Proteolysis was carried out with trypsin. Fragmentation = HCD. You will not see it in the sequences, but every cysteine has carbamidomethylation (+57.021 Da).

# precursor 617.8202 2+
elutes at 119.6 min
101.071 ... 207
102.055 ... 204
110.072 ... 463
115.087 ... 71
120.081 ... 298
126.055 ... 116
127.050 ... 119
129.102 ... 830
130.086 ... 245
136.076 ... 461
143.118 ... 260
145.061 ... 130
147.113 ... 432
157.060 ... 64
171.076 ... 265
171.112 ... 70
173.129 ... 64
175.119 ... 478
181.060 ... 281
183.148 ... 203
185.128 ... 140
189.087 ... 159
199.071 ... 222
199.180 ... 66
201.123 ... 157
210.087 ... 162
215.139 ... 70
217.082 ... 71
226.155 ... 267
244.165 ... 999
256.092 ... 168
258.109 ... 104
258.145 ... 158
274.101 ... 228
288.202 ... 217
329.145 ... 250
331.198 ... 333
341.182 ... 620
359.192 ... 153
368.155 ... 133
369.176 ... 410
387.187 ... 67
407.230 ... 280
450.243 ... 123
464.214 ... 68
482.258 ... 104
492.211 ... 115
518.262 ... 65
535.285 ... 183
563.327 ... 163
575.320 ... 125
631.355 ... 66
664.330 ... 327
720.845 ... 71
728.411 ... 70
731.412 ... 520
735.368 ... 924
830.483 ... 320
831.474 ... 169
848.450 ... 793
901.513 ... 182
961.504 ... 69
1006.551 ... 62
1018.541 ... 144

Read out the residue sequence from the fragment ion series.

Precursor m/z 617.8202, charge 2+, neutral mass 1233.626 Da.

y ions read from the C-terminal end; the starting point is water plus a proton (19.018):
y1 147.113: +128.095 = K
y2 244.165: +97.052 = P
y3 407.230: +163.065 = Y
y4 535.285: +128.055 = Q
y5 664.330: +129.045 = E
y6 735.368: +71.038 = A
y7 848.450: +113.082 = L/I
y9 1018.541: +170.091 = a gap (could be A + V, or G + L/I, in either order)
Difference between MH+ and the last y ion: 216.09 = a gap (could be D + T, or E + S, in either order)

The b ladder begins at 1.007 (a proton) and is read from the N-terminus:
b2 217.082: +216.075 = a gap (could be D + T, or E + S, in either order)
b3 274.101: +57.019 = G
b4 387.187: +113.086 = L/I

The steps fix [gap 216.075]GLLAEQYPK, where a mass stands for residues that they leave open. L is written for L/I.

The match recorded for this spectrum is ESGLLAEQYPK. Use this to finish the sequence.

Gap 216.075 -> ES (216.075)
Its calculated mass is 1233.624 Da, and the precursor gives 1233.626.

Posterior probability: 0.99
Peak identities:
244.165,y2
735.368,y6
129.102,y1-H2O
848.450,y7
136.076,imm(Y)
147.113,y1
369.176,b4-H2O
664.330,y5
407.230,y3
226.155,y2-H2O
143.118,internal GL-CO
329.145,internal AEQ
130.086,y1-NH3
274.101,b3
199.071,b2-H2O
101.071,imm(Q)
102.055,a1
535.285,y4
256.092,b3-H2O
189.087,a2
258.145,internal SGL
359.192,a4
1018.541,y9
185.128,internal LA
145.061,internal SG
127.050,internal SG-H2O
492.211,internal AEQY
482.258,b5-H2O
258.109,internal EQ
217.082,b2
171.112,internal GL
387.187,b4
518.262,y4-NH3